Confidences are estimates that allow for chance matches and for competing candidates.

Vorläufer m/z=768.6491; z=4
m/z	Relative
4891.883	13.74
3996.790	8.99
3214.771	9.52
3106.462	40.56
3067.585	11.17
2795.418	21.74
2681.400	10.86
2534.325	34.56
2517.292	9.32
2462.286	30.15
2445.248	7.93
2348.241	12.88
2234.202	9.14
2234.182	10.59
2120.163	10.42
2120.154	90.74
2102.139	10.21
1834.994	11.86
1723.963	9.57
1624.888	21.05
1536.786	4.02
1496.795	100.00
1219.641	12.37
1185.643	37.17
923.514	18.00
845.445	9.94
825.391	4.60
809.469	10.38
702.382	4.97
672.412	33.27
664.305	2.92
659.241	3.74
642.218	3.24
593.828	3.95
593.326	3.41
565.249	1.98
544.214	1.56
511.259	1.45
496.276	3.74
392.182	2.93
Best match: LYDFANNNPAVEVKPVDYVNHPAIIMK
Estimated probability: 99%
Elemental formula: C141H215N35O40S; Monoisotopic mass: 3070.5586 Da; Intensity explained: 68%; Source protein: 4-hydroxybutyrate CoA transferase (cat2, Q185L2); Location: 275-301; Organism: Clostridioides difficile; Observed mass: 3070.567 Da
Fragment annotation:
* 672.412 = y6
* 809.469 = y7 +H
* 923.514 = y8 +N
* 1185.643 = y10 +YV
* 593.326 = y10++
* 1496.795 = y13 +PVD
* 1624.888 = y14 +K
* 1723.963 = y15 +V
* 2120.154 = y19
* 2234.202 = y20 +N
* 2348.241 = y21 +N
* 2462.286 = y22 +N
* 2795.418 = y25 +DFA
* 392.182 = b3 +LYD
* 1834.994 = y16-H2O
* 2102.139 = y19-H2O
* 2445.248 = y22-NH3
* 496.276 = int PAVEV
* 593.828 = y10++ 13C

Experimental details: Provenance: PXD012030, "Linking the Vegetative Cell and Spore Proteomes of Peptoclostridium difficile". Derived from Clostridioides difficile 630. The protease here was trypsin.